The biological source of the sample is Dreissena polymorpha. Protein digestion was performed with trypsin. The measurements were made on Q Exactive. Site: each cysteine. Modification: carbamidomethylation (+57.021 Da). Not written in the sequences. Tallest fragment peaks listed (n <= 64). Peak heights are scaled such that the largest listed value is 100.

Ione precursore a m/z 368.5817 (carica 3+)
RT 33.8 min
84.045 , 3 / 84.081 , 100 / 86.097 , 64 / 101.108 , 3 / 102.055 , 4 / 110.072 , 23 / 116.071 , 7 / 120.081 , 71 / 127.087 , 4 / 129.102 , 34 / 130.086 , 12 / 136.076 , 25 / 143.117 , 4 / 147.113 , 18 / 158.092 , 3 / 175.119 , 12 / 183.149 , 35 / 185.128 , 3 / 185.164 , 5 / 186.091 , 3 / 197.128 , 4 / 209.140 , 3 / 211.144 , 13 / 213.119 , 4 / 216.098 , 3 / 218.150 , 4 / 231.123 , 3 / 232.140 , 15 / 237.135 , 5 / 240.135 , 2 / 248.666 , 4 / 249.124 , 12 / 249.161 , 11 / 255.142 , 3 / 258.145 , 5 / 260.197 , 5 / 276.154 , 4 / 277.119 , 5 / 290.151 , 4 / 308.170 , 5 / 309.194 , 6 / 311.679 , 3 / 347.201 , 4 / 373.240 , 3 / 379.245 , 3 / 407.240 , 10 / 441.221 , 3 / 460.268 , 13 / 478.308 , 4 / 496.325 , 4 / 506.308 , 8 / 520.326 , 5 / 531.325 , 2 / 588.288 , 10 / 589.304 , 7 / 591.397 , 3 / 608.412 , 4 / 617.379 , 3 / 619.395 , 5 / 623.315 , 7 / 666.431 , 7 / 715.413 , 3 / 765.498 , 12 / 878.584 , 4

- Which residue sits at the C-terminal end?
  Lysine [K].

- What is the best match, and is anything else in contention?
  {"KPIVGLHVLK": "99%"}

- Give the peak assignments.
  - 84.081: Imm-K-NH3
- 86.097: Imm-L/I
- 101.108: a(1)
- 110.072: Imm-H
- 129.102: y(1)-H2O
- 130.086: y(1)-NH3
- 147.113: y(1)
- 211.144: b(4)-NH3(2+)
- 248.666: y(4)(2+)
- 260.197: y(2)
- 308.170: internal-GLH
- 373.240: b(7)(2+)
- 407.240: internal-VGLH
- 496.325: y(4)
- 608.412: b(6)
- 617.379: internal-PIVGLH
- 666.431: y(6)
- 765.498: y(7)
- 878.584: y(8)